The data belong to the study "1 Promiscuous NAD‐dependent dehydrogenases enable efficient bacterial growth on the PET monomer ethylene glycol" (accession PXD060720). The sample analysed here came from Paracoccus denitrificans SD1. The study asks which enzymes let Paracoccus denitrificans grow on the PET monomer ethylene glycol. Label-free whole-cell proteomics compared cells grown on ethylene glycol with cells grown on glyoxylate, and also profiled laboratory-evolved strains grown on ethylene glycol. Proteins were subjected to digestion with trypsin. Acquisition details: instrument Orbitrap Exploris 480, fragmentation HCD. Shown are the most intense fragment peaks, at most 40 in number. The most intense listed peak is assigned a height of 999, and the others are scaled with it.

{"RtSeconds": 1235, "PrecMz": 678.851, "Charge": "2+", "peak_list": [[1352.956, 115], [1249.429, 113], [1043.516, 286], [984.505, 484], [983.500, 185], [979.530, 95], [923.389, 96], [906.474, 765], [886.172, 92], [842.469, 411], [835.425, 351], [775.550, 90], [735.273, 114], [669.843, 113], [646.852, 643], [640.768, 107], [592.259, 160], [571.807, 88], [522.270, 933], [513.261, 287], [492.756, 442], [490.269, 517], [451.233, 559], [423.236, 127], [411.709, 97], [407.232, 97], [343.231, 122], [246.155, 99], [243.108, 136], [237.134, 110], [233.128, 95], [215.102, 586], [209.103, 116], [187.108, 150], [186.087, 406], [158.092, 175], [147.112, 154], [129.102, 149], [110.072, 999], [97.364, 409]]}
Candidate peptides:
1) DVVHATQAQM[+15.9949]LK (99%)
Chemical formula: C57H97N17O19S
Calculated monoisotopic mass: 1355.6867 Da
Intensity explained: 65%
Cleavages seen: 7 of 11
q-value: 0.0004
Source protein: Aconitase (Pden_4567, A1BAT6)
Protein positions: 587-598
Organism: Paracoccus denitrificans
Observed mass: 1355.687 Da
Marked peaks:
110.072  imm H
129.102  y1-H2O
147.112  y1
187.108  a2
209.103  internal HA
215.102  b2
237.134  internal VH
343.231  y3-CH4SO
407.232  y3
411.709  b8++
423.236  a4
451.233  b4
513.261  y9-H2O++
522.270  b5
571.807  y10++
646.852  precursor-CH4SO++
669.843  precursor-H2O++
835.425  y7
842.469  y8-CH4SO
906.474  y8
979.530  y9-CH4SO
1043.516  y9